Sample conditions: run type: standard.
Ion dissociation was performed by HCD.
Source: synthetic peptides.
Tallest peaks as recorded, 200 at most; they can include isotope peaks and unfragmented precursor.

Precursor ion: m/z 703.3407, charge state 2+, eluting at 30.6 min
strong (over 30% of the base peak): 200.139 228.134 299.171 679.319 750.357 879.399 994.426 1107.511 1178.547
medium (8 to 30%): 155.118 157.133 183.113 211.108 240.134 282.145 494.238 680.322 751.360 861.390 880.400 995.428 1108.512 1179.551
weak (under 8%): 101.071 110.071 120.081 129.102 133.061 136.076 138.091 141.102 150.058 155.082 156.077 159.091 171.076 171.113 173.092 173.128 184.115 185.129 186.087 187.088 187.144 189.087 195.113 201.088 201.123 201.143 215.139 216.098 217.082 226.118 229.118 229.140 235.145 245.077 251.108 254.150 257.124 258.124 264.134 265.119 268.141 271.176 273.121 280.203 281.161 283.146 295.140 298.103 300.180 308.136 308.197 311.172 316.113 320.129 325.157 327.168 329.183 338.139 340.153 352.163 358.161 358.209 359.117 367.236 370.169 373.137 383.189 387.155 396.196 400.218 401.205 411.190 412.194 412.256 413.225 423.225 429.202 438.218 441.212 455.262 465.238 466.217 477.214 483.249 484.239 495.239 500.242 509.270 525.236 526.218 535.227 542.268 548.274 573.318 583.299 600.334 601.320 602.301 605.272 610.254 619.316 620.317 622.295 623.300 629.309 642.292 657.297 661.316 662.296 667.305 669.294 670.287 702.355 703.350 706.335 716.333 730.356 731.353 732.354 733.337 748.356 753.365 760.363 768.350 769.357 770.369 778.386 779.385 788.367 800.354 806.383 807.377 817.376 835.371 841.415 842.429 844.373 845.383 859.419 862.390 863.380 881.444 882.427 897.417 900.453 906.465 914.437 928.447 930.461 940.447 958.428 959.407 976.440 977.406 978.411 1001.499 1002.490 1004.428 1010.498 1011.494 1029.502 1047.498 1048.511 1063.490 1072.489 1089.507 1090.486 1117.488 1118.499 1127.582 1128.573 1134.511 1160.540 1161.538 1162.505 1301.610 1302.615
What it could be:
1. NLALDEAGQRSTM, firm
Mods: none
Chemical formula: C56H96N18O22S
Monoisotopic mass: 1404.6667 Da
Precursor error: +0.1 ppm
Precursor neutral mass: 1404.667 Da
Residues whose order the peaks leave open: N1-L2
Fragment assignments: 101.071 is imm(Q), 150.058 is y1, 157.133 is int. LA-CO, 171.076 is int. ST-H2O, 173.092 is int. EA-CO, 185.129 is int. LA, 186.087 is int. GQ, 189.087 is int. ST, 200.139 is a2, 201.088 is int. EA, 201.123 is int. LD-CO, 201.143 is a2 iso1, 211.108 is b2-NH3, 217.082 is int. DE-CO, 228.134 is b2, 229.118 is int. LD, 245.077 is int. DE, 251.108 is y2, 257.124 is int. AGQ, 271.176 is a3, 281.161 is b3-H2O, 282.145 is b3-NH3, 283.146 is b3-NH3 iso1, 298.103 is int. DEA-H2O, 299.171 is b3, 316.113 is int. DEA, 320.129 is y3-H2O, 338.139 is y3, 340.153 is int. LDE-H2O, 358.161 is int. LDE, 373.137 is int. DEAG, 412.256 is b4, 413.225 is int. AGQR, 477.214 is y4-NH3, 494.238 is y4, 495.239 is y4 iso1, 509.270 is b5-H2O, 605.272 is y5-NH3, 622.295 is y5, 623.300 is y5 iso1, 662.296 is y6-NH3, 679.319 is y6, 680.322 is y6 iso1, 750.357 is y7, 751.360 is y7 iso1, 861.390 is y8-H2O, 862.390 is y8-H2O iso1, 879.399 is y8, 880.400 is y8 iso1, 977.406 is y9-NH3, 978.411 is y9-NH3 iso1, 994.426 is y9, 995.428 is y9 iso1, 1089.507 is y10-H2O, 1090.486 is y10-NH3, 1107.511 is y10, 1108.512 is y10 iso1, 1160.540 is y11-H2O, 1161.538 is y11-H2O iso1, 1178.547 is y11, 1179.551 is y11 iso1